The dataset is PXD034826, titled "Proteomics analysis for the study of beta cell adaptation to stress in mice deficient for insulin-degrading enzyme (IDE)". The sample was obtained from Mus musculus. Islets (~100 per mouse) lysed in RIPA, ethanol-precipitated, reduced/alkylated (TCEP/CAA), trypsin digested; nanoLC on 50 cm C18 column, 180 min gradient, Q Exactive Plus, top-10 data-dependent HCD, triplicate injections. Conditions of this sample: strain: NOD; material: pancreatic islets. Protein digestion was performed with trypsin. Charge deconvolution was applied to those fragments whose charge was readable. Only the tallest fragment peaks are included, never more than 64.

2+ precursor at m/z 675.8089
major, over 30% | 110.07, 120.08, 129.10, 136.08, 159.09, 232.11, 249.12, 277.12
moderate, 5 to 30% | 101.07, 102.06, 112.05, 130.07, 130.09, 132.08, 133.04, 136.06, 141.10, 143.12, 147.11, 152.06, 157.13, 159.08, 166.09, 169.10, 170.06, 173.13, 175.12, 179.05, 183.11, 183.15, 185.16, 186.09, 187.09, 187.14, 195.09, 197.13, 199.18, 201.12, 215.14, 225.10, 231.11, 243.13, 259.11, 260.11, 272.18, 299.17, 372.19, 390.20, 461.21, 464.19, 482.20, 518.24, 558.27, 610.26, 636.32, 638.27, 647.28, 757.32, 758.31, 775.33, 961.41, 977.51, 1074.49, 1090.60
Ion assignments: 166.09 is y1; 461.21 is y4; 518.24 is y5; 647.28 is y6; 775.33 is y7; 961.41 is y8; 1074.49 is y9; 277.12 is b2; 390.20 is b3; 757.32 is y7-H2O; 758.31 is y7-NH3; 259.11 is b2-H2O; 372.19 is b3-H2O; 558.27 is b4-H2O; 102.06 is a1; 249.12 is a2; 159.08 is int(SA); 195.09 is int(GH); 225.10 is int(HS); 101.07 is immonium Q; 110.07 is immonium H; 120.08 is immonium F; 159.09 is immonium W
Possible sequences:
- EFLWQEGHSAF	0.99
Modified residues: none | Intensity explained: 52% | Bonds covered: 7 of 10 | Protein match: Bifunctional glutamate/proline--tRNA ligase (Eprs1, Q8CGC7) | Location: 1166-1176 | Species: Mus musculus | Precursor neutral mass: 1349.603 Da | Termini: one end was not made by the enzyme